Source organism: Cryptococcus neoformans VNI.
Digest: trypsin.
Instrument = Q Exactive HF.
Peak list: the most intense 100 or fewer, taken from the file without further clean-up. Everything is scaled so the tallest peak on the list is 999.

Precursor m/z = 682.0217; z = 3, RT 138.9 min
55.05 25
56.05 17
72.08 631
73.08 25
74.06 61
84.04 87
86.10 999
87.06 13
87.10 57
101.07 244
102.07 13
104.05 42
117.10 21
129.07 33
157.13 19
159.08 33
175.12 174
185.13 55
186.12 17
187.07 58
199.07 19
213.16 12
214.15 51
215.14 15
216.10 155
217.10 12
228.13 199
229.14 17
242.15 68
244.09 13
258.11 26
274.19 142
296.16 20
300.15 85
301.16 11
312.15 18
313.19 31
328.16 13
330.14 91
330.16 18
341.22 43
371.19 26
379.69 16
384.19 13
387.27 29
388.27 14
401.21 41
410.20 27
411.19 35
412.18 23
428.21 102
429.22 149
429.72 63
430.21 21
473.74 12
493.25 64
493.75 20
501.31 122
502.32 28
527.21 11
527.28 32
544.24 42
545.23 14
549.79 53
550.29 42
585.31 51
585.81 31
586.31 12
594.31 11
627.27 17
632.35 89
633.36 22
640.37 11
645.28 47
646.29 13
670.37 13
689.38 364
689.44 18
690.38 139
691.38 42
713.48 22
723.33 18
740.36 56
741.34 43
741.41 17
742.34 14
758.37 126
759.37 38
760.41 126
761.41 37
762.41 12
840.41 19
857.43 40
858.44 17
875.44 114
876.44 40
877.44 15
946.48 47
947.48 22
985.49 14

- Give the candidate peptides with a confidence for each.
  TNNVDTLVQLADAGMNIVR
Conf.: 99%
Not ruled out: none in contention

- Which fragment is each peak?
  - L/I immonium, 86.10
- V immonium, 72.08
- y6, 689.38
- Q immonium, 101.07
- int. VQ, 228.13
- y1, 175.12
- b2, 216.10
- y2, 274.19
- y6 13C, 690.38
- b7, 758.37
- y7, 760.41
- y4, 501.31
- y8, 875.44
- int. QLAD, 428.21
- b3, 330.14
- y5, 632.35
- Q-NH3 immonium, 84.04
- int. LAD, 300.15
- int. QL, 242.15
- a1, 74.06
- int. AD, 187.07
- L/I immonium 13C, 87.10
- b7-H2O, 740.36
- int. LA, 185.13
- int. QL-CO, 214.15
- y11-H2O^2+, 585.31
- b6, 645.28
- y9, 946.48
- int. LVQ, 341.22
- b7-NH3, 741.34
- M immonium, 104.05
- y6 13C2, 691.38
- b5, 544.24
- y8 13C, 876.44
- b8, 857.43
- b7 13C, 759.37
- y7 13C, 761.41
- int. AG, 129.07
- int. AD-CO, 159.08
- int. QLA, 313.19
- y11-H2O^2+ 13C, 585.81
- y3, 387.27
- y4 13C, 502.32
- int. LADA, 371.19
- int. ADA, 258.11
- V immonium 13C, 73.08
- b4-NH3, 412.18
- y5 13C, 633.36
- y9 13C, 947.48
- int. LA-CO, 157.13
- b2-NH3, 199.07
- b8-NH3, 840.41
- int. DTL-H2O, 312.15
- int. DTL, 330.16
- b8 13C, 858.44
- b6-H2O, 627.27
- int. VQ 13C, 229.14
- int. TL, 215.14
- b7-NH3 13C, 742.34
- b9, 985.49
- b5 13C, 545.23
- y3 13C, 388.27
- int. DAG, 244.09
- int. NNV, 328.16
- N immonium, 87.06
- Q immonium 13C, 102.07
- b6 13C, 646.29
- y11-H2O^2+ 13C2, 586.31
- y9^2+, 473.74
- y7 13C2, 762.41
- int. LV, 213.16
- b2 13C, 217.10
- b5-NH3, 527.21
- int. LAD 13C, 301.16
- y11^2+, 594.31